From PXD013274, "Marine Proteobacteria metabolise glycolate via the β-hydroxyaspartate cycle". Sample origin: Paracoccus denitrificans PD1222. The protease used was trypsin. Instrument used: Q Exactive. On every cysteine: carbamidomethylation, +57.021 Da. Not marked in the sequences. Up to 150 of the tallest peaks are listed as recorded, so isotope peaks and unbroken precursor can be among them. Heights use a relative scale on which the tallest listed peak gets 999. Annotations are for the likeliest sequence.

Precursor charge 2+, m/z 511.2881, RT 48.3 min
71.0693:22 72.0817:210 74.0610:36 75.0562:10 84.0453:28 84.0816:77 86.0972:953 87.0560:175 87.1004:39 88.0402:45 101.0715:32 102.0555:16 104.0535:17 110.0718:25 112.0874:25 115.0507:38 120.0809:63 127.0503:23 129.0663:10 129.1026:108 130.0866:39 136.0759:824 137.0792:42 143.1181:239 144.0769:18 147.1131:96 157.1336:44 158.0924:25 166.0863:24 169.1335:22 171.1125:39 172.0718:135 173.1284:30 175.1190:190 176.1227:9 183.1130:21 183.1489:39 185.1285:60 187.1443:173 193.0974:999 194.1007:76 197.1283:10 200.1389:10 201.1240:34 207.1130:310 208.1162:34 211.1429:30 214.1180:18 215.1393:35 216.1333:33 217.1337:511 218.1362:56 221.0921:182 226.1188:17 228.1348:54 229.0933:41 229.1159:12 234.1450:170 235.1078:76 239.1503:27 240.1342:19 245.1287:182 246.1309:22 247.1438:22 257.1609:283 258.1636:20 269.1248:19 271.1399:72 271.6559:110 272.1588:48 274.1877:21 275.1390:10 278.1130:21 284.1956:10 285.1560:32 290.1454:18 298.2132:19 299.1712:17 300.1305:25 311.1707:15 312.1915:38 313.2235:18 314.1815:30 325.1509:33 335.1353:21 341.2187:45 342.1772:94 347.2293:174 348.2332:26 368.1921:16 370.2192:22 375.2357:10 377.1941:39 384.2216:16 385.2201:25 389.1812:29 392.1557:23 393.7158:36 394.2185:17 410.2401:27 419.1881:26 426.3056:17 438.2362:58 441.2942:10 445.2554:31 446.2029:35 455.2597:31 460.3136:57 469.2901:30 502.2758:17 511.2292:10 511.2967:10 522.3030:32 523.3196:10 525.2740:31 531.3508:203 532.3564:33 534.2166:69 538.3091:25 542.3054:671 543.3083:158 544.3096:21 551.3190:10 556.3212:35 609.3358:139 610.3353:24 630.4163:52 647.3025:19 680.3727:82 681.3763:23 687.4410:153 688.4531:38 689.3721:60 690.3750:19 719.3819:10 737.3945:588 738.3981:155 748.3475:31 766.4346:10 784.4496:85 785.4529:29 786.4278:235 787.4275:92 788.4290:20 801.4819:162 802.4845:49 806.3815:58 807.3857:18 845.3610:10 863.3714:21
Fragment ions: 147.11 y1 | 234.15 y2 | 347.23 y3 | 460.31 y4 | 531.35 y5 | 630.42 y6 | 687.44 y7 | 801.48 y8 | 221.09 b2 | 335.14 b3 | 392.16 b4 | 129.10 y1-H2O | 130.09 y1-NH3 | 216.13 y2-H2O | 784.45 y8-NH3 | 193.10 a2 | 143.12 int(VA-CO) | 157.13 int(AI-CO) | 171.11 int(VA) | 173.13 int(LS-CO) | 183.11 int(LS-H2O) | 185.13 int(AI) | 201.12 int(LS) | 228.13 int(GVA) | 271.14 int(NGV) | 278.11 int(YN) | 284.20 int(VAI) | 298.21 int(AIL) | 341.22 int(GVAI) | 72.08 Imm-V | 84.08 Imm-K-NH3 | 86.10 Imm-L/I | 87.06 Imm-N | 136.08 Imm-Y | 87.10 Imm-L/I isotope | 137.08 Imm-Y isotope | 194.10 a2 isotope | 348.23 y3 isotope | 532.36 y5 isotope | 785.45 y8-NH3 isotope | 802.48 y8 isotope
Interpretation: GYNGVAILSK [99%]
Mods: none; Elemental formula: C46H76N12O14; Mass error: +1.2 ppm; Explained intensity: 47%; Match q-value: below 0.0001; Taxon: Paracoccus denitrificans; Observed mass: 1020.562 Da; Order not shown by the fragments: G1-Y2
Probably mixed in: GGGIGASFTVR, charge 2, m/z 511.28; its peaks: 115.05 b2 | 172.07 b3 | 175.12 y1 | 274.19 y2 | 285.16 b4 | 342.18 b5 | 375.24 y3 | 522.30 y4 | 609.34 y5 | 680.37 y6 | 737.39 y7